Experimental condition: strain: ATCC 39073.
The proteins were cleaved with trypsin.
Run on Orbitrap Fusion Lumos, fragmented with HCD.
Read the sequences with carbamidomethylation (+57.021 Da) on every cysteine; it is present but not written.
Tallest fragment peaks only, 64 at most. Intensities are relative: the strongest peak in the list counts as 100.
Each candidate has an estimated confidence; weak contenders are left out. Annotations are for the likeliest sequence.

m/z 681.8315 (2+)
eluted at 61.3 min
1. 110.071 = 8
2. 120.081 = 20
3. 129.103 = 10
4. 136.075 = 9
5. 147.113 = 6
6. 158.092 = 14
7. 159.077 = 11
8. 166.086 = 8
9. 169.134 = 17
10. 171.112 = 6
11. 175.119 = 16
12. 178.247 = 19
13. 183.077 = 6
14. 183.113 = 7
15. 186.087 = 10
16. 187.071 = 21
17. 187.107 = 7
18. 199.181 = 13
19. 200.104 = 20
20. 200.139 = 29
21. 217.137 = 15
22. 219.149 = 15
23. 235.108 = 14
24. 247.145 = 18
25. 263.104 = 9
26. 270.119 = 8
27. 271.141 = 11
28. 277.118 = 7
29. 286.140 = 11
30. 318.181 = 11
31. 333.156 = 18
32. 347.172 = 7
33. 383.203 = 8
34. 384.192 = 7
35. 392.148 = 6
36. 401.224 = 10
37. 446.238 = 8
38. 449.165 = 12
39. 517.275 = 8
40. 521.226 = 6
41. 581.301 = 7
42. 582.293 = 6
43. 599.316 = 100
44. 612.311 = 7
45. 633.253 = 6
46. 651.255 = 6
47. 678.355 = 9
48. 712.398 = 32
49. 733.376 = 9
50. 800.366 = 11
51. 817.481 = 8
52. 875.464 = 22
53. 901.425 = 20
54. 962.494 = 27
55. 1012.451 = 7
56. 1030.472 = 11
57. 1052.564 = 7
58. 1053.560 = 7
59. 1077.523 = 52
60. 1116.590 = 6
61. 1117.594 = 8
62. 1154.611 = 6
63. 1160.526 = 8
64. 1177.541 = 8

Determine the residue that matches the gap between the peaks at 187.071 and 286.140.
Measured gap 99.069 versus residue mass 99.068: a match to valine (V).

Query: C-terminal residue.
It is arginine (R).

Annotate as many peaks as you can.
y1 +R 175.119, y5 599.316, y6 +I 712.398, y7 +Y 875.464, y8 +S 962.494, y9 +D 1077.523, b2 +DA 187.071, b3 +V 286.140, y1-NH3 158.092, y3-H2O 383.203, y3-NH3 384.192, y5-H2O 581.301, y5-NH3 582.293, b6-H2O 633.253, a2 159.077, internal-AV 171.112, immonium Y 136.075

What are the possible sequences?
DAVDSYIPTPER [0.99]

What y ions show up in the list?
y1, y5, y6, y7, y8 and y9.

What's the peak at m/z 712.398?
The peak at m/z 712.398 is assigned to y6, which represents the last 6 residues (IPTPER), charge 1+.

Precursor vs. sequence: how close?
Computed m/z 681.8304, giving +1.6 ppm error.

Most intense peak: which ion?
The signal at m/z 599.316 corresponds to y5, namely the last 5 residues (PTPER), charge 1+.